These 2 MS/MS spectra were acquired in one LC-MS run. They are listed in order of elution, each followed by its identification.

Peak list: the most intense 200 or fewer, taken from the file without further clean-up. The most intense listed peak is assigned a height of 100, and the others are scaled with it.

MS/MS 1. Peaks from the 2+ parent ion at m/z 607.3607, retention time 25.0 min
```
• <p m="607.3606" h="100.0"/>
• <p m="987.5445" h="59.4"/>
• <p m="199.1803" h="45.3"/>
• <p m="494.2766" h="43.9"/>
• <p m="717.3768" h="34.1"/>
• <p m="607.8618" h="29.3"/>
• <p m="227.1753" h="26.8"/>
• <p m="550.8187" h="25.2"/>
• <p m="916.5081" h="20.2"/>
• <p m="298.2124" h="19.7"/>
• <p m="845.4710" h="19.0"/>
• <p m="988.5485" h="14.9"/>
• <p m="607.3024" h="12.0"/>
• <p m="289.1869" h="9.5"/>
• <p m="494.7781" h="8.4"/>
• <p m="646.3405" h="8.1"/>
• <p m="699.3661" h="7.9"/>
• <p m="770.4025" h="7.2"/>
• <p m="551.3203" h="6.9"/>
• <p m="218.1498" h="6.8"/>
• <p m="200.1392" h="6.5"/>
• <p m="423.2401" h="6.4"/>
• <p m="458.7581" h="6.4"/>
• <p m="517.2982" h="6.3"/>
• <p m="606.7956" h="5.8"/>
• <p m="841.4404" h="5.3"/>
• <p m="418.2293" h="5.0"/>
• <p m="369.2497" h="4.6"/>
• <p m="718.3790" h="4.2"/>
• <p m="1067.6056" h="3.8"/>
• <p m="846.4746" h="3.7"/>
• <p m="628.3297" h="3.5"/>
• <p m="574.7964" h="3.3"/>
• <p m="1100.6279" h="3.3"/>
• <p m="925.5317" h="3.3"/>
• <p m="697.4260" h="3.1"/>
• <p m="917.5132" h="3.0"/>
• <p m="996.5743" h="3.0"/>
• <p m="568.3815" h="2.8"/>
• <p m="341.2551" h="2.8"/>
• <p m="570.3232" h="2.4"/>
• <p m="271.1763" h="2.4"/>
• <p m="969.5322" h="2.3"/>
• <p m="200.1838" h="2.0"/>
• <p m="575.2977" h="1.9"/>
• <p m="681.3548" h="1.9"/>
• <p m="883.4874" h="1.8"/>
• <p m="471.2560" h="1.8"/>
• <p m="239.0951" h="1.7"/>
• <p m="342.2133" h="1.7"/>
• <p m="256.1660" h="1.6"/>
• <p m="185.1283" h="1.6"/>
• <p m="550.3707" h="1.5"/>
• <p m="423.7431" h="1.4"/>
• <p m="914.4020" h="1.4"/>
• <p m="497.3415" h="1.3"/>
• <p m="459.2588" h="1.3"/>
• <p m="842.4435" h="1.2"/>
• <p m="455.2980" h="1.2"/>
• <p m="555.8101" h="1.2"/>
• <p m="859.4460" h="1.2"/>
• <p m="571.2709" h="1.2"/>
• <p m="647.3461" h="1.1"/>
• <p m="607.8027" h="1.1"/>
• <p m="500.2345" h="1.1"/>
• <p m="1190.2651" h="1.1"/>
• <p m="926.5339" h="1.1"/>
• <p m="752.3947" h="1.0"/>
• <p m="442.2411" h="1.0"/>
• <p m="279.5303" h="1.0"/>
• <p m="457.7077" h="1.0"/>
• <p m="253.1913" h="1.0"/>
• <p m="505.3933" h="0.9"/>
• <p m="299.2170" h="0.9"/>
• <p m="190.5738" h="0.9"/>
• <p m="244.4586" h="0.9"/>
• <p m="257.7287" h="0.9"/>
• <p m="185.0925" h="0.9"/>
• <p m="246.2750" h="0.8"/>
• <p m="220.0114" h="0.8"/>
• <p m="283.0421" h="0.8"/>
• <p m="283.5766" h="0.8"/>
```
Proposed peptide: IIAAKAEVEAAK
Confidence: firm
Monoisotopic mass: 1212.7078 Da | Error: -0.8 ppm | Matched intensity: 89% | Species: Chaetomium thermophilum | Neutral mass: 1212.707 Da
Fragment assignments:
m/z 218.15: y2 +AK
m/z 289.19: y3 +A
m/z 418.23: y4 +E
m/z 517.30: y5 +V
m/z 646.34: y6 +E
m/z 717.38: y7 +A
m/z 845.47: y8 +K
m/z 423.24: y8++
m/z 916.51: y9 +A
m/z 458.76: y9++
m/z 987.54: y10 +A
m/z 494.28: y10++
m/z 1100.63: y11 +I
m/z 550.82: y11++
m/z 227.18: b2 +II
m/z 298.21: b3 +A
m/z 369.25: b4 +A
m/z 497.34: b5 +K
m/z 568.38: b6 +A
m/z 697.43: b7 +E
m/z 925.53: b9 +VE
m/z 996.57: b10 +A
m/z 1067.61: b11 +A
m/z 200.14: y2-H2O
m/z 271.18: y3-H2O
m/z 628.33: y6-H2O
m/z 699.37: y7-H2O
m/z 969.53: y10-H2O
m/z 550.37: b6-H2O
m/z 199.18: a2
m/z 341.26: a4
m/z 607.36: prec++
m/z 185.13: IA internal
m/z 256.17: IAA internal
m/z 342.21: AAKA internal
m/z 200.18: a2 M+1
m/z 299.22: b3 M+1
m/z 423.74: y8++ M+1
m/z 459.26: y9++ M+1
m/z 494.78: y10++ M+1
m/z 551.32: y11++ M+1
m/z 607.86: prec++ M+1
m/z 647.35: y6 M+1
m/z 718.38: y7 M+1
m/z 846.47: y8 M+1
m/z 917.51: y9 M+1
m/z 926.53: b9 M+1
m/z 988.55: y10 M+1

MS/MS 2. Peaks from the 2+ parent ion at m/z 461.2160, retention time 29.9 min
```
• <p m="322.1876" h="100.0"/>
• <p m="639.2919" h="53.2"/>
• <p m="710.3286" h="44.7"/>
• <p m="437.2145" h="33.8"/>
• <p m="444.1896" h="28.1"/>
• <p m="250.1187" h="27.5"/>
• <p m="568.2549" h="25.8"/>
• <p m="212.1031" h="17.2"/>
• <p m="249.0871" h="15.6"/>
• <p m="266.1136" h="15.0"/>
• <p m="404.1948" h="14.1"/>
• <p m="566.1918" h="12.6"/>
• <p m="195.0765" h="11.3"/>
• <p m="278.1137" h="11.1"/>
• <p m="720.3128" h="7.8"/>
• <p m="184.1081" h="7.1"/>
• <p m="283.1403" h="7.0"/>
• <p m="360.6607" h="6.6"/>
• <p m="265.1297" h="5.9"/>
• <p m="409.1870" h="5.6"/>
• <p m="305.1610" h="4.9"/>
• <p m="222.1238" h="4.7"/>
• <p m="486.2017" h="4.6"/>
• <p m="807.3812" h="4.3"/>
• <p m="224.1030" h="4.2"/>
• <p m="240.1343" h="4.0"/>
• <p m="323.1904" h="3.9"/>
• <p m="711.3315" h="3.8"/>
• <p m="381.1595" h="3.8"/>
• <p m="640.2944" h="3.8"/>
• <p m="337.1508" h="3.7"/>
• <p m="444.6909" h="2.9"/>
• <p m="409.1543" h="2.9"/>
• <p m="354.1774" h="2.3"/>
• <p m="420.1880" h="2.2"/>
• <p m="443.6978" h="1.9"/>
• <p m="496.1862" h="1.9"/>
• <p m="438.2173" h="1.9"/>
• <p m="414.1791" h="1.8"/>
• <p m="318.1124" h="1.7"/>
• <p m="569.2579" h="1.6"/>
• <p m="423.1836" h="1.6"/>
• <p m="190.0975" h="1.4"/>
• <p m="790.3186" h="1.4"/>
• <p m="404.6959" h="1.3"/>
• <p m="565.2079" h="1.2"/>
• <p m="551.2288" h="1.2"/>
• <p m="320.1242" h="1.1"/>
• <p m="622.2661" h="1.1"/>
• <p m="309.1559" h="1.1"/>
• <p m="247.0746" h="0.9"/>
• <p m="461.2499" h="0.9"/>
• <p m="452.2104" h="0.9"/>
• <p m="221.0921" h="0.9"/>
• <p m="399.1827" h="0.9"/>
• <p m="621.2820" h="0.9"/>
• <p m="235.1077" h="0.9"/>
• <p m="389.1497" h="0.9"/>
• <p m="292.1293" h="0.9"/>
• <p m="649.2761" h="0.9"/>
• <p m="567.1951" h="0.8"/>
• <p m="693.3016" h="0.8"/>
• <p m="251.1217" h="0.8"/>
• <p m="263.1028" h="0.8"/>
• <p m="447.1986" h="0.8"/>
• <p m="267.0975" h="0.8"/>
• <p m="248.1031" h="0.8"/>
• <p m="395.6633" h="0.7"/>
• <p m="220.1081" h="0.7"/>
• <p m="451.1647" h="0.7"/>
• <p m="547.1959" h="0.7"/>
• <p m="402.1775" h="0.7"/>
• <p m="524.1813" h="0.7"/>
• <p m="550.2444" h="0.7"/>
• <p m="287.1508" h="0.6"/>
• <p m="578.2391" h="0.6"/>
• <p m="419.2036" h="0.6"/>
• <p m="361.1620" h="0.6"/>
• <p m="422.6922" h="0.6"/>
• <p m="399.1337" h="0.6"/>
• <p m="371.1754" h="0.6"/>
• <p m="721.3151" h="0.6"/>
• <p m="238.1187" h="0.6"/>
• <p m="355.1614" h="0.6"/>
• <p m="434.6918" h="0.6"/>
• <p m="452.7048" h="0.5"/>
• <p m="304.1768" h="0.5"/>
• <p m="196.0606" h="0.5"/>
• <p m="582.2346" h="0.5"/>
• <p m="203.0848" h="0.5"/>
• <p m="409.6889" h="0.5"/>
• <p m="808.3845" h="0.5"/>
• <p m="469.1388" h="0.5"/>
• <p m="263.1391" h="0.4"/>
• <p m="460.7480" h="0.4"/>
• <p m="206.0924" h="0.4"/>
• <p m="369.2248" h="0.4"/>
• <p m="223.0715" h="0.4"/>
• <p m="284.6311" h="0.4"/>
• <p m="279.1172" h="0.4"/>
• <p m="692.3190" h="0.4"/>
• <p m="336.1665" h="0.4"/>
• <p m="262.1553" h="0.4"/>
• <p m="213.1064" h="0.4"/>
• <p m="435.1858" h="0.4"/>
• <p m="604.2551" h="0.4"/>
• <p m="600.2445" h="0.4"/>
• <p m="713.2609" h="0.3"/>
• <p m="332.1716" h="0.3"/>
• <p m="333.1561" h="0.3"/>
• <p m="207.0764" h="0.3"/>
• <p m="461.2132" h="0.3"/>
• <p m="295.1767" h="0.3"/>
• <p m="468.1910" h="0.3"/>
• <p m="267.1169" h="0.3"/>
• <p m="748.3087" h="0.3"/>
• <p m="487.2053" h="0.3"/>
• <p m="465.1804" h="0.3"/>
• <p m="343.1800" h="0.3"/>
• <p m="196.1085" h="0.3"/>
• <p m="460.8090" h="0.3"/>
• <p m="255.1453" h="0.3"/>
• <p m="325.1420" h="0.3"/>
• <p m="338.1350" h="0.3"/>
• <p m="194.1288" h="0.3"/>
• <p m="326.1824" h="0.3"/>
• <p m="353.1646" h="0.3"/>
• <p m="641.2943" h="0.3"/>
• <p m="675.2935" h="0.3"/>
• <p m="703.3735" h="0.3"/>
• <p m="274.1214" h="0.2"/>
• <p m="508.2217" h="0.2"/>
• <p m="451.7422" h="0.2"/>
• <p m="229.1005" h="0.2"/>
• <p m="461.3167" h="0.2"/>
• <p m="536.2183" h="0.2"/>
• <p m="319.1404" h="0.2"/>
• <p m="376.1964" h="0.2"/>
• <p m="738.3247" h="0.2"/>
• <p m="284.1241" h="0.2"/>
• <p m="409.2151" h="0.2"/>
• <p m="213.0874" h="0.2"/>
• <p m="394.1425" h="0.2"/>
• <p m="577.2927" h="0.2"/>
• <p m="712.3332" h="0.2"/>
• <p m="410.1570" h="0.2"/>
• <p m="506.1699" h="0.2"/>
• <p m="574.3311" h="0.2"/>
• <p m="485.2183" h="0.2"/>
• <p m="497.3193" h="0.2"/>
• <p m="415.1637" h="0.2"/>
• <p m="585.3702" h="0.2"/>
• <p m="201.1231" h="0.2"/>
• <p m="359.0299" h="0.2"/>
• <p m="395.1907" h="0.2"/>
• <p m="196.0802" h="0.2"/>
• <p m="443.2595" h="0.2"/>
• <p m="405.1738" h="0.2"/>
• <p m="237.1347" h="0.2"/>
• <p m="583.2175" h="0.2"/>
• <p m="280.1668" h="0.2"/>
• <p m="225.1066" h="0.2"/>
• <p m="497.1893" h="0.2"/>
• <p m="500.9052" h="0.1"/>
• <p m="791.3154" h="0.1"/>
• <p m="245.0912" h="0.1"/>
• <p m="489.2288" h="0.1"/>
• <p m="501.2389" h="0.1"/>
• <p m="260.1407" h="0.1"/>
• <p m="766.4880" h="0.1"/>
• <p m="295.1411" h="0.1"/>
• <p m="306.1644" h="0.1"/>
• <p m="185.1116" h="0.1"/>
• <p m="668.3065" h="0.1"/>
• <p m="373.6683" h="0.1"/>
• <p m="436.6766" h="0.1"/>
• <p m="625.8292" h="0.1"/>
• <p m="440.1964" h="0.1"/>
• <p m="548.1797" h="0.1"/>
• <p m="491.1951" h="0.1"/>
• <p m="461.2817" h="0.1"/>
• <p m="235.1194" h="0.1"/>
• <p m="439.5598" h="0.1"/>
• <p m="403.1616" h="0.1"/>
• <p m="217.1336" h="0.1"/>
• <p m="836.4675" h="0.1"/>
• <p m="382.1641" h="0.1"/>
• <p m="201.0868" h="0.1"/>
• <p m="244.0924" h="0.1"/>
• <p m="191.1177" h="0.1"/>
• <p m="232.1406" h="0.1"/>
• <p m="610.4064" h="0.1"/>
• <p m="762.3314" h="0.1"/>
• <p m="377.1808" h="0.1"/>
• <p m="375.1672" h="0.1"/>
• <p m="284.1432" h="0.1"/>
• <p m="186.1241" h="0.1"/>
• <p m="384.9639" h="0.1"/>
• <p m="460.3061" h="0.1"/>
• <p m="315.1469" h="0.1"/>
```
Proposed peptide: NPAAMDFR
Confidence: firm
Monoisotopic mass: 920.4174 Da | Error: +0.0 ppm | Matched intensity: 68% | Species: Chaetomium thermophilum | Neutral mass: 920.417 Da
Fragment assignments:
m/z 322.19: y2 +FR
m/z 437.21: y3 +D
m/z 568.25: y4 +M
m/z 284.63: y4++
m/z 639.29: y5 +A
m/z 710.33: y6 +A
m/z 807.38: y7 +P
m/z 404.19: y7++
m/z 212.10: b2 +NP
m/z 283.14: b3 +A
m/z 354.18: b4 +A
m/z 485.22: b5 +M
m/z 600.24: b6 +D
m/z 304.18: y2-H2O
m/z 305.16: y2-NH3
m/z 419.20: y3-H2O
m/z 420.19: y3-NH3
m/z 550.24: y4-H2O
m/z 551.23: y4-NH3
m/z 621.28: y5-H2O
m/z 622.27: y5-NH3
m/z 692.32: y6-H2O
m/z 693.30: y6-NH3
m/z 395.19: y7-H2O++
m/z 195.08: b2-NH3
m/z 265.13: b3-H2O
m/z 266.11: b3-NH3
m/z 336.17: b4-H2O
m/z 337.15: b4-NH3
m/z 468.19: b5-NH3
m/z 582.23: b6-H2O
m/z 583.22: b6-NH3
m/z 184.11: a2
m/z 255.15: a3
m/z 326.18: a4
m/z 452.21: prec-H2O++
m/z 452.70: prec-NH3++
m/z 461.21: prec++
m/z 203.08: AM internal
m/z 235.11: DF-CO internal
m/z 240.13: PAA internal
m/z 247.07: MD internal
m/z 263.10: DF internal
m/z 274.12: AAM internal
m/z 318.11: AMD internal
m/z 371.18: PAAM internal
m/z 389.15: AAMD internal
m/z 394.14: MDF internal
m/z 465.18: AMDF internal
m/z 486.20: PAAMD internal
m/z 185.11: a2 M+1
m/z 196.08: b2-NH3 M+1
m/z 213.11: b2 M+1
m/z 267.12: b3-NH3 M+1
m/z 284.14: b3 M+1
m/z 306.16: y2-NH3 M+1
m/z 323.19: y2 M+1
m/z 404.70: y7++ M+1
m/z 438.22: y3 M+1
m/z 487.21: PAAMD internal M+1
m/z 569.26: y4 M+1
m/z 640.29: y5 M+1
m/z 641.29: y5 M+2
m/z 711.33: y6 M+1
m/z 712.33: y6 M+2
m/z 808.38: y7 M+1

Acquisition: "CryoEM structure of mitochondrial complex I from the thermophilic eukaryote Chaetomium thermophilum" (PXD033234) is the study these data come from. The sample originates from Thermochaetoides thermophila. The sample: material: purified mitochondrial complex I. The proteins underwent trypsin digestion. Acquisition: HCD on Orbitrap Fusion Lumos.